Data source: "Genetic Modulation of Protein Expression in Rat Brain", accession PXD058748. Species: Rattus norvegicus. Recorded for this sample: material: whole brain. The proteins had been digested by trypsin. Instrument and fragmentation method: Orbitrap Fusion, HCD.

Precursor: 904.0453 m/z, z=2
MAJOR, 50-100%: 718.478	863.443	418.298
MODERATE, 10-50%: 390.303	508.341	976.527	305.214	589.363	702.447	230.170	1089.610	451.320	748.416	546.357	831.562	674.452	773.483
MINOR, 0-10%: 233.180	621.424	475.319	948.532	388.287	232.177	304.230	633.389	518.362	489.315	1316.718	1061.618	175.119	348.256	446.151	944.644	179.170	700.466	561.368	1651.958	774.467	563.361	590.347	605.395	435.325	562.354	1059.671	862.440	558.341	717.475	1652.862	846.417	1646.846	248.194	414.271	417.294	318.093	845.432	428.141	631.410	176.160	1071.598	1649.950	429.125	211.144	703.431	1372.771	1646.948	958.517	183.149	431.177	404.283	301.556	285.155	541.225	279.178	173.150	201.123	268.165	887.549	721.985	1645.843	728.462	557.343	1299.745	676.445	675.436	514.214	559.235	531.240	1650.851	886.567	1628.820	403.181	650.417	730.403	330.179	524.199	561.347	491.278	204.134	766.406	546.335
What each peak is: 183.149 = internal-LP-CO, 211.144 = internal-LP, 268.165 = internal-PLG, 305.214 = cleaved tag, 318.093 = internal-SDD, 390.303 = a1, 418.298 = b1, 431.177 = internal-SDDI, 446.151 = internal-QSDD, 451.320 = y1, 508.341 = y2, 518.362 = a2, 546.357 = b2, 605.395 = a3, 621.424 = y3, 633.389 = b3, 700.466 = y4-H2O, 718.478 = y4, 730.403 = b4-H2O, 748.416 = b4, 831.562 = y5, 845.432 = b5-H2O, 846.417 = b5-NH3, 863.443 = b5, 944.644 = y6, 948.532 = a6, 958.517 = b6-H2O, 976.527 = b6, 1059.671 = y7, 1061.618 = a7, 1071.598 = b7-H2O, 1089.610 = b7, 1299.745 = b9, 1372.771 = y10-NH3
Candidate peptides:
1) [TMTpro]-LQSDDILPLGK[TMTpro] - 0.99
Elemental formula: C69[13C]14H141N15[15N]4O24
Monoisotopic mass: 1806.0748 Da
Cleavages seen: 10 of 10
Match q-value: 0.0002
Protein: ATP-dependent RNA helicase DHX30 (Dhx30, Q5BJS0)
Order not shown by the fragments: none